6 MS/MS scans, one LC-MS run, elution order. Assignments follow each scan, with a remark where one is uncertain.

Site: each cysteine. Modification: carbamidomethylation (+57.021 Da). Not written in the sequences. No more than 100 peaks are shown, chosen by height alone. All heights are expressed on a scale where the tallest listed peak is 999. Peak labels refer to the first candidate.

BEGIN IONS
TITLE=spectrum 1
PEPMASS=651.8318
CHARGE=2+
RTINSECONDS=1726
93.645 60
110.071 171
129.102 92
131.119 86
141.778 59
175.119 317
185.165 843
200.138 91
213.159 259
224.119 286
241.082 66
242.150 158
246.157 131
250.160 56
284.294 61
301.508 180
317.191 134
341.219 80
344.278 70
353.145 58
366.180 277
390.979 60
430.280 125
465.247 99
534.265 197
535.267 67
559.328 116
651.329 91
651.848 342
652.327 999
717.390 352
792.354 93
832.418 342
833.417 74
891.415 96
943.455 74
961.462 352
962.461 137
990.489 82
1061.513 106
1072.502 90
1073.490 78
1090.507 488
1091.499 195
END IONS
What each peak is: 175.119 [y1 +R]; 246.157 [y2 +A]; 317.191 [y3 +A]; 430.280 [y4 +I]; 559.328 [y5 +E]; 717.390 [y7 +GT]; 832.418 [y8 +D]; 961.462 [y9 +E]; 1090.507 [y10 +E]; 213.159 [b2 +LV]; 943.455 [y9-18]; 1072.502 [y10-18]; 1073.490 [y10-17]; 185.165 [a2]; 833.417 [y8 iso1]; 962.461 [y9 iso1]
Sequence: LVEEDGTEIAAR
How sure: firm, 99%
Not ruled out: n/a
Calculated monoisotopic mass: 1301.6463 Da
Precursor error: +2.1 ppm
Explained intensity: 48%
Observed mass: 1301.649 Da

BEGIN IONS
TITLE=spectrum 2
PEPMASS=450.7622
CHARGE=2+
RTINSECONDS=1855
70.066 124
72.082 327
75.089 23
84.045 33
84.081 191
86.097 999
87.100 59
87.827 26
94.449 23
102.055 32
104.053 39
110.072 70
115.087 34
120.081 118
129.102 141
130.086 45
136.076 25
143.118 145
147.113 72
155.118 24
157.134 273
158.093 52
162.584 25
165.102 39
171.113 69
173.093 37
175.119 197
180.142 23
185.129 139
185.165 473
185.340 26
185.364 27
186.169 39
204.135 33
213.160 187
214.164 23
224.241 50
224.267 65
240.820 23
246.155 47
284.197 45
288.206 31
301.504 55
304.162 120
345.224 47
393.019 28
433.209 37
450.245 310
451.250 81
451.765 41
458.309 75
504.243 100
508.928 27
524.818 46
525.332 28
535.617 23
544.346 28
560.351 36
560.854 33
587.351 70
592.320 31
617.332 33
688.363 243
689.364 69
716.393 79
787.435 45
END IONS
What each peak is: 175.119 [y1 +R]; 304.162 [y2 +E]; 433.209 [y3 +E]; 504.243 [y4 +A]; 617.332 [y5 +L]; 688.363 [y6 +A]; 787.435 [y7 +V]; 213.160 [b2 +LV]; 284.197 [b3 +A]; 158.093 [y1-17]; 185.165 [a2]; 143.118 [int. VA-28]; 157.134 [int. AL-28]; 171.113 [int. VA]; 185.129 [int. AL]; 72.082 [imm V]; 84.045 [imm E-18]; 86.097 [imm L/I]; 102.055 [imm E]; 87.100 [imm L/I iso1]; 186.169 [a2 iso1]; 214.164 [b2 iso1]; 689.364 [y6 iso1]
Sequence: LVALAEER
How sure: good, 95%
Not ruled out: n/a
Calculated monoisotopic mass: 899.5076 Da
Precursor error: +2.5 ppm
Explained intensity: 61%
Observed mass: 899.510 Da

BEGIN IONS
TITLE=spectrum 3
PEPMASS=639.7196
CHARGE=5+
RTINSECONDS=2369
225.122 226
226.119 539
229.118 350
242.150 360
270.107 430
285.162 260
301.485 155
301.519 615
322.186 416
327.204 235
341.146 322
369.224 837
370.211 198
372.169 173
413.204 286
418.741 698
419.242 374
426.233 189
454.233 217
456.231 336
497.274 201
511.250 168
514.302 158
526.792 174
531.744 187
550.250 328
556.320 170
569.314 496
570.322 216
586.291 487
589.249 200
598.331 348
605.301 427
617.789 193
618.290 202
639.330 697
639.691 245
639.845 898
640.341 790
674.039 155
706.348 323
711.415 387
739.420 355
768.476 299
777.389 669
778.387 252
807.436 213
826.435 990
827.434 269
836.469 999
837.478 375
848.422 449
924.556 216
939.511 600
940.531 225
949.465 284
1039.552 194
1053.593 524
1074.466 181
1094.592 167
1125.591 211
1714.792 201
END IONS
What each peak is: 456.231 [y4]; 569.314 [y5 +L]; 285.162 [y5^2+]; 739.420 [y7 +GI]; 370.211 [y7^2+]; 836.469 [y8 +P]; 418.741 [y8^2+]; 419.242 [y8^2+ iso1]; 570.322 [y5 iso1]; 837.478 [y8 iso1]
Sequence: LVGCEPAGHGIETGEHAATLTAGEPGILHGSR
How sure: tentative, 60%
Not ruled out: n/a
Observed mass: 3193.562 Da
Likely interfering peptide: GPDALDLTQPPR (2+), giving 270.107 [b3]; 341.146 [b4]; 369.224 [y3]; 598.331 [y5]; 711.415 [y6]; 826.435 [y7]; 1125.591 [y10]

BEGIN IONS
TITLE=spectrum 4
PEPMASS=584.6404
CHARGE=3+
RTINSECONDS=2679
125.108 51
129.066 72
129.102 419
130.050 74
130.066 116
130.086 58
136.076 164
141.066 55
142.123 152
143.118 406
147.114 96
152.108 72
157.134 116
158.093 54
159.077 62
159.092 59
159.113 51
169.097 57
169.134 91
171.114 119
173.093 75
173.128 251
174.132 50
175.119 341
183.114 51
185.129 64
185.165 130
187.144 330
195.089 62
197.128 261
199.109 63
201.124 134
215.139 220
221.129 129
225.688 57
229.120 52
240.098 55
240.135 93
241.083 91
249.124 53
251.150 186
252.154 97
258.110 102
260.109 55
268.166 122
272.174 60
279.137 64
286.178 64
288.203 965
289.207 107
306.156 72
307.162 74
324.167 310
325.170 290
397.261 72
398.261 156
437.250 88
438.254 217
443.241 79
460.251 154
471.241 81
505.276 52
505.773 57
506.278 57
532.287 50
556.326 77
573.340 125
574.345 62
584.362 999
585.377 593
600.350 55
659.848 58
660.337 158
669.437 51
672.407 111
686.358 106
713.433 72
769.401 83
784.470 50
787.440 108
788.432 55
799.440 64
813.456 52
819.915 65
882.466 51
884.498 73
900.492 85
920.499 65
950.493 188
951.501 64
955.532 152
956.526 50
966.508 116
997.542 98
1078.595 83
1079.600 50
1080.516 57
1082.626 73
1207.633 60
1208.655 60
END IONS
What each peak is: 175.119 [y1 +R]; 288.203 [y2 +I]; 460.251 [y4 +GD]; 573.340 [y5 +I]; 672.407 [y6 +V]; 787.440 [y7 +D]; 950.493 [y8 +Y]; 1078.595 [y9 +K]; 1207.633 [y10 +E]; 769.401 [y13^2+ +AMQ]; 819.915 [y14^2+ +T]; 215.139 [b2 +LT]; 286.178 [b3 +A]; 1080.516 [b9]; 158.093 [y1-17]; 659.848 [y11-17^2+]; 197.128 [b2-18]; 268.166 [b3-18]; 187.144 [a2]; 136.076 [imm Y]; 289.207 [y2 iso1]; 574.345 [y5 iso1]; 951.501 [y8 iso1]; 1079.600 [y9 iso1]
Sequence: LTAMQEKYDVIGDIR
How sure: firm, 99%
Not ruled out: n/a
Calculated monoisotopic mass: 1750.8924 Da
Precursor error: +4.0 ppm
Explained intensity: 30%
Observed mass: 1750.899 Da

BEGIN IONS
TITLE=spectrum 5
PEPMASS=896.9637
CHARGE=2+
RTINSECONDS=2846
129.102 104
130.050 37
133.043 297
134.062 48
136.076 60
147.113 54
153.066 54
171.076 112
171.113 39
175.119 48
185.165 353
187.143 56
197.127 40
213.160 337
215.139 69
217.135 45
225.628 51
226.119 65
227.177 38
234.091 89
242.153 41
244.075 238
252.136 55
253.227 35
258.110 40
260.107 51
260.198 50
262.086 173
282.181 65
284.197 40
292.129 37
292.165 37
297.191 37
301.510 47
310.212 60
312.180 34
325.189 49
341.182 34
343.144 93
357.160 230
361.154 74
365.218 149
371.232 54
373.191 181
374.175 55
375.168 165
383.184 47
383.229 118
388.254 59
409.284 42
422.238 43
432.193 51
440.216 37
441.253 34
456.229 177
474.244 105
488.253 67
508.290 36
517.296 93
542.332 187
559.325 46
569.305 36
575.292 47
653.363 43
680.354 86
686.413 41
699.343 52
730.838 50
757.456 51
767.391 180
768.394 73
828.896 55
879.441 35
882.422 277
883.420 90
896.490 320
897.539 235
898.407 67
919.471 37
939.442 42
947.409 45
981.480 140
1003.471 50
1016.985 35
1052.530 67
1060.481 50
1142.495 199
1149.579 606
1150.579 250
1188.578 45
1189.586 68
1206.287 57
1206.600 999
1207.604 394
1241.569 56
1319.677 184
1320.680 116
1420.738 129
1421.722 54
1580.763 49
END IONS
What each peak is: 147.113 [y1 +K]; 260.198 [y2 +L]; 388.254 [y3 +Q]; 517.296 [y4 +E]; 680.354 [y5 +Y]; 767.391 [y6 +S]; 882.422 [y7 +D]; 981.480 [y8 +V]; 1052.530 [y9 +A]; 1149.579 [y10 +P]; 575.292 [y10^2+]; 1206.600 [y11 +G]; 1319.677 [y12 +L]; 1420.738 [y13 +T]; 1580.763 [y14 +C]; 213.160 [b2 +IV]; 373.191 [b3 +C]; 474.244 [b4 +T]; 129.102 [y1-18]; 371.232 [y3-17]; 1188.578 [y11-18]; 1189.586 [y11-17]; 456.229 [b4-18]; 569.305 [b5-18]; 185.165 [a2]; 171.113 [int. LG]; 226.119 [int. GPA]; 234.091 [int. CT-28]; 244.075 [int. CT-18]; 258.110 [int. EQ]; 260.107 [int. VC]; 262.086 [int. CT]; 325.189 [int. GPAV]; 343.144 [int. VCT-18]; 357.160 [int. CTL-18]; 361.154 [int. VCT]; 375.168 [int. CTL]; 432.193 [int. CTLG]; 133.043 [imm C(cam)]; 136.076 [imm Y]; 768.394 [y6 iso1]; 883.420 [y7 iso1]; 1150.579 [y10 iso1]; 1207.604 [y11 iso1]; 1320.680 [y12 iso1]
Sequence: IVCTLGPAVDSYEQLK
How sure: firm, 99%
Not ruled out: n/a
Calculated monoisotopic mass: 1791.9077 Da
Precursor error: +2.9 ppm
Explained intensity: 67%
Protein match: Pyruvate kinase (pyk, A0ABY6IF33)
Observed mass: 1791.913 Da
Likely interfering peptide: TLTTHVPCADFFETR (2+), giving 175.119 [y1]; 215.139 [b2]; 653.363 [b6]; 699.343 [y5]; 1142.495 [y9]; 1241.569 [y10]

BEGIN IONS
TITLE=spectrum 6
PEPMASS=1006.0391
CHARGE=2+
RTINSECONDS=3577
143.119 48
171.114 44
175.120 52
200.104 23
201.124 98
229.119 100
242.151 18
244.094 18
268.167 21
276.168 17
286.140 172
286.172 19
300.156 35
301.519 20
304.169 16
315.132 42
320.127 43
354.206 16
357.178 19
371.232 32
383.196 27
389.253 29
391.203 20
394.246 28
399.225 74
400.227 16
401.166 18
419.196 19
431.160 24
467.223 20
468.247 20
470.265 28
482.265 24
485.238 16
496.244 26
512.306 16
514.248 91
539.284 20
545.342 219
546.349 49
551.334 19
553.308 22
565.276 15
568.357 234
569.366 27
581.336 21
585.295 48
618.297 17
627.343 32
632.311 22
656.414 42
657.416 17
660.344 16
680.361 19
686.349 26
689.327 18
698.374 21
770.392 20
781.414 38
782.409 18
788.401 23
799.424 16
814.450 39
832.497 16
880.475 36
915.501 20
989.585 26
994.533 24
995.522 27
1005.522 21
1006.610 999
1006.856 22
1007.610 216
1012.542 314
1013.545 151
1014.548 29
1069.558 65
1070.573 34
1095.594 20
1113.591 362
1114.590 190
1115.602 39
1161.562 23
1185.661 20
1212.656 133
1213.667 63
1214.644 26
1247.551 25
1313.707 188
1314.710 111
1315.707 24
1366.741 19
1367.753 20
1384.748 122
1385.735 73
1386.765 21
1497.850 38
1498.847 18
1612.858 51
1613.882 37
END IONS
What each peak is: 175.120 [y1 +R]; 276.168 [y2 +T]; 389.253 [y3 +I]; 545.342 [y5 +GV]; 814.450 [y8 +GPD]; 915.501 [y9 +T]; 1012.542 [y10 +P]; 1113.591 [y11 +T]; 1212.656 [y12 +V]; 1313.707 [y13 +T]; 1384.748 [y14 +A]; 1497.850 [y15 +L]; 1612.858 [y16 +D]; 229.119 [b2 +DL]; 286.140 [b3 +G]; 399.225 [b4 +I]; 514.248 [b5 +D]; 627.343 [b6 +L]; 698.374 [b7 +A]; 799.424 [b8 +T]; 994.533 [y10-18]; 995.522 [y10-17]; 1095.594 [y11-18]; 1366.741 [y14-18]; 496.244 [b5-18]; 680.361 [b7-18]; 781.414 [b8-18]; 880.475 [b9-18]; 201.124 [a2]; 371.232 [a4]; 143.119 [int. LG-28]; 171.114 [int. LG]; 300.156 [int. DLA]; 357.178 [int. TPTG]; 482.265 [int. PDGVI]; 400.227 [b4 iso1]; 546.349 [y5 iso1]; 1013.545 [y10 iso1]; 1014.548 [y10 iso2]; 1114.590 [y11 iso1]; 1115.602 [y11 iso2]; 1213.667 [y12 iso1]; 1314.710 [y13 iso1]; 1315.707 [y13 iso2]; 1367.753 [y14-18 iso1]; 1498.847 [y15 iso1]
Sequence: DLGIDLATVTPTGPDGVITR
How sure: firm, 99%
Not ruled out: n/a
Calculated monoisotopic mass: 2010.0633 Da
Precursor error: +0.2 ppm
Explained intensity: 55%
Protein match: Dihydrolipoamide acetyltransferase component of pyruvate dehydrogenase complex (OGH68_18975, A0ABY6I8K5)
Observed mass: 2010.064 Da

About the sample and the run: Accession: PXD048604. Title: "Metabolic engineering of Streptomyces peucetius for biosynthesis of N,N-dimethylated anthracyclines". The sample is from Streptomyces peucetius subsp. caesius. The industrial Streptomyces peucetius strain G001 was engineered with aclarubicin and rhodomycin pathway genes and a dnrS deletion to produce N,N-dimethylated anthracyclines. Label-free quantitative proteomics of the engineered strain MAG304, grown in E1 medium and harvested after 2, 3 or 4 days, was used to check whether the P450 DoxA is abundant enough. The protein sample was treated with trypsin for digestion. Instrument: Q Exactive HF (fragmentation by HCD).